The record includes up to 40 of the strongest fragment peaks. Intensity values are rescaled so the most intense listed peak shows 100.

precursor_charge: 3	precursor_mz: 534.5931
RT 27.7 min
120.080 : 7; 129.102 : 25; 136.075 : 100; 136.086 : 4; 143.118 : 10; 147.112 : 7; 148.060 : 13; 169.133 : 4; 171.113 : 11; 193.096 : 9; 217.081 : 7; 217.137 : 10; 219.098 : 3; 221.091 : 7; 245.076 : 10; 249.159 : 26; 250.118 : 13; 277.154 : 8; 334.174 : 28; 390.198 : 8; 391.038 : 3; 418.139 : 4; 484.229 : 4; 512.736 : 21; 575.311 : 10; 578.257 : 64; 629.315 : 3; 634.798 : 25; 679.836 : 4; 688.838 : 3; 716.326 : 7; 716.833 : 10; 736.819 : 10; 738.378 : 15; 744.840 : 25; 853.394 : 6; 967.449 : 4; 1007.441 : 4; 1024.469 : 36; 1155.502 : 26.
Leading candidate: LGYIMGNDYGKNEK
Conf.: 0.99
Modified residues: none
Precursor error: +1.2 ppm
Matched intensity: 84%
Measured neutral mass: 1600.757 Da
Order taken from the database: G10-K11, N12-E13
Explained peaks: {"y1-H2O": 129.10, "Imm-Y": 136.08, "a2": 143.12, "y1": 147.11, "b2": 171.11, "internal GY-CO": 193.10, "internal GY": 221.09, "internal YI-CO": 249.16, "internal YI": 277.15, "b3": 334.17, "y3": 390.20, "internal MGND": 418.14, "y8^2": 484.23, "y9^2": 512.74, "y5": 575.31, "y10^2": 578.26, "y11^2": 634.80, "y12^2": 716.33, "y12^2 13C": 716.83, "y6": 738.38, "y13^2": 744.84, "y7": 853.39, "y8": 967.45, "y9-NH3": 1007.44, "y9": 1024.47, "y10": 1155.50}

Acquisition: The sample: organism: Tityus metuendus; material: crude soluble venom; extract: multi-enzymatic limited digestion (trypsin, Glu-C, chymotrypsin); method: nanoLC-MS/MS, Q Exactive Plus, positive mode, DDA Top12. The fragmentation method was HCD.